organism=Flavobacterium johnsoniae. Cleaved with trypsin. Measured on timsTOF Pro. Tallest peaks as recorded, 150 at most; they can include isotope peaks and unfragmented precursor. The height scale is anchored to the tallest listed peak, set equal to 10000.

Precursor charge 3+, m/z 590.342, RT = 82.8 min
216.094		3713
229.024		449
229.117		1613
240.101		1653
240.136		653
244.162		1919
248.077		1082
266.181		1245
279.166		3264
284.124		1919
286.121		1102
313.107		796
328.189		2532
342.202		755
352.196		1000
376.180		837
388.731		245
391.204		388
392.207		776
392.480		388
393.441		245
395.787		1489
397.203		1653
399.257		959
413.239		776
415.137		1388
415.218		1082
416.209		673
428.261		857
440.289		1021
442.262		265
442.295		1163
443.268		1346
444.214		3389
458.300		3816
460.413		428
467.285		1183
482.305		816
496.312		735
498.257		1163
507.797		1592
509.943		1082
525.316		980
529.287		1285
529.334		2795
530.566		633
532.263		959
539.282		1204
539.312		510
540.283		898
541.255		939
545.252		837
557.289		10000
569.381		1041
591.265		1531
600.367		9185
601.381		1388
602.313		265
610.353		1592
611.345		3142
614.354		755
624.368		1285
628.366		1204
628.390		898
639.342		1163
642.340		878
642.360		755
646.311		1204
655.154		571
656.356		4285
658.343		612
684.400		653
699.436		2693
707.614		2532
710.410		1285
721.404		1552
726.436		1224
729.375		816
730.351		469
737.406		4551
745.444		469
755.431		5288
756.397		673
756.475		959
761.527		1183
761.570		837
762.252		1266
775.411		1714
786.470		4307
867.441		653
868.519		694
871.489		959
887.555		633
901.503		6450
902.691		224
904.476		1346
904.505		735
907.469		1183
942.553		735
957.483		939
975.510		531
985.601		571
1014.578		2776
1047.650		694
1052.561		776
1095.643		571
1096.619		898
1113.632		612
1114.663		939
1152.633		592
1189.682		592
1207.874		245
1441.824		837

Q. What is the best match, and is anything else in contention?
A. SGAIDIVVIDSVAALTPK (confidence 0.99)

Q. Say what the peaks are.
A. 244.162 -> y(2) | 458.300 -> y(4) | 529.334 -> y(5) | 600.367 -> y(6) | 699.436 -> y(7) | 786.470 -> y(8) | 901.503 -> y(9) | 1014.578 -> y(10) | 507.797 -> y(10)++ | 1113.632 -> y(11) | 216.094 -> b(3) | 444.214 -> b(5) | 557.289 -> b(6) | 656.356 -> b(7) | 755.431 -> b(8) | 868.519 -> b(9) | 328.189 -> y(3)-NH3 | 440.289 -> y(4)-H2O | 1095.643 -> y(11)-H2O | 1096.619 -> y(11)-NH3 | 539.282 -> b(6)-H2O | 737.406 -> b(8)-H2O | 1052.561 -> b(11)-H2O | 416.209 -> a(5) | 628.366 -> a(7) | 229.117 -> int ID | 342.202 -> int IDI | 413.239 -> int AIDI | 415.218 -> int VIDS | 540.283 -> b(6)-H2O isotope